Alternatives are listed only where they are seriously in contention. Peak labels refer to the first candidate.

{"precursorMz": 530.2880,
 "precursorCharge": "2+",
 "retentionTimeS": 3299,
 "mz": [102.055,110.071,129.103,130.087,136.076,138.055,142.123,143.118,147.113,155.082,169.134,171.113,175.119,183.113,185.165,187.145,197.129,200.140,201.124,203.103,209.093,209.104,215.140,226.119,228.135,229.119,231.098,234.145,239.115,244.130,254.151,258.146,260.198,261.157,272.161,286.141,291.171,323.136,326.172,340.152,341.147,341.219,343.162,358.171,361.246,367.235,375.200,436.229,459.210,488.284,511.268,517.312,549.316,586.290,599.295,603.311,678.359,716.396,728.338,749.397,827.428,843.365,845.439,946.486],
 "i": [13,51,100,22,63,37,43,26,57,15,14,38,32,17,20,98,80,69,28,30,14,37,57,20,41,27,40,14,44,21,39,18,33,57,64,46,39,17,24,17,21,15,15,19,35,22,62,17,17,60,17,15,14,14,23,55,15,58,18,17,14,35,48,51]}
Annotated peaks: {"y1 +K": 147.113, "y2 +N": 261.157, "y3 +N": 375.200, "y4 +L": 488.284, "y5 +D": 603.311, "y6 +L": 716.396, "y7 +E": 845.439, "y8 +T": 946.486, "b2 +IT": 215.140, "y1-H2O": 129.103, "y1-NH3": 130.087, "y2-NH3": 244.130, "y3-NH3": 358.171, "y5-NH3": 586.290, "y7-H2O": 827.428, "b2-H2O": 197.129, "b3-H2O": 326.172, "a2": 187.145, "DLN internal": 343.162, "TELD internal": 459.210, "E immonium": 102.055}
Peptide matches:
1. ITELDLNNK	firm, 99%
Calculated monoisotopic mass: 1058.5608 Da
Error: +0.6 ppm
Backbone bonds with an ion: 8 of 8
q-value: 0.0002
Protein match: 4-hydroxy-3-methylbut-2-enyl diphosphate reductase (ispH, Q8RI52)
Neutral mass: 1058.561 Da
Order taken from the database: none

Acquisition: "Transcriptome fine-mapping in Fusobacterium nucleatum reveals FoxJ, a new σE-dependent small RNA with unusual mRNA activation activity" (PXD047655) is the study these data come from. Source species: Fusobacterium nucleatum subsp. nucleatum ATCC 23726. The sample: strain: ATCC 23726; material: cells; genome: NZ_CP028109.1. The protease here was trypsin. Mass spectrometer Orbitrap Fusion, fragmentation HCD.